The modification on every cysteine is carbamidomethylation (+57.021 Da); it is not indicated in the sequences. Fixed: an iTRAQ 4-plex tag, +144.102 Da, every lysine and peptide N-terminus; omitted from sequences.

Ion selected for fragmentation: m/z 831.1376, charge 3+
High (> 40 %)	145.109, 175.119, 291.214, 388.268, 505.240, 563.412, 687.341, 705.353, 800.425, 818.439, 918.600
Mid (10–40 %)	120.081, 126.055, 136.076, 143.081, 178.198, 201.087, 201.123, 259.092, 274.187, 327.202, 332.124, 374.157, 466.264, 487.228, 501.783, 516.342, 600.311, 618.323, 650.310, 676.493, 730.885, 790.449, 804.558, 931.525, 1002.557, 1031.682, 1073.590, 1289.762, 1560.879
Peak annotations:
y1 +K: 291.214
y2 +K: 563.412
y3 +L: 676.493
y4 +Q: 804.558
y5 +N: 918.600
y6 +I: 1031.682
y6^2+: 516.342
y8 +EE: 1289.762
y11 +AAE: 1560.879
b4: 505.240
b5 +I: 618.323
b6 +S: 705.353
b7 +L: 818.439
b8 +L: 931.525
b9 +A: 1002.557
b10 +A: 1073.590
y1-NH3: 274.187
b4-H2O: 487.228
b5-H2O: 600.311
b6-H2O: 687.341
b7-H2O: 800.425
internal-AA: 143.081
internal-AE: 201.087
internal-IS: 201.123
internal-EE: 259.092
intact tag: 145.109
Suggested sequence: N(deam)GSTISLLAAEEEINQLKK
Confidence: 0.90
Chemical formula: C100[13C]9H187N26[15N]3O36; Theoretical neutral mass: 2490.3907 Da; Precursor error: +0.1 ppm; Bond coverage: 14 of 18; Taxon: Mus musculus; Neutral mass: 2490.391 Da

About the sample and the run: The biological source of the sample is Mus musculus. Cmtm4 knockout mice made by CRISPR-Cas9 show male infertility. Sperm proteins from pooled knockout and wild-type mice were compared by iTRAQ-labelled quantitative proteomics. Sample details: material: sperm; itraq mix: Cmtm4 knockout and wild type. Proteolysis was carried out with trypsin. The instrument was Q Exactive.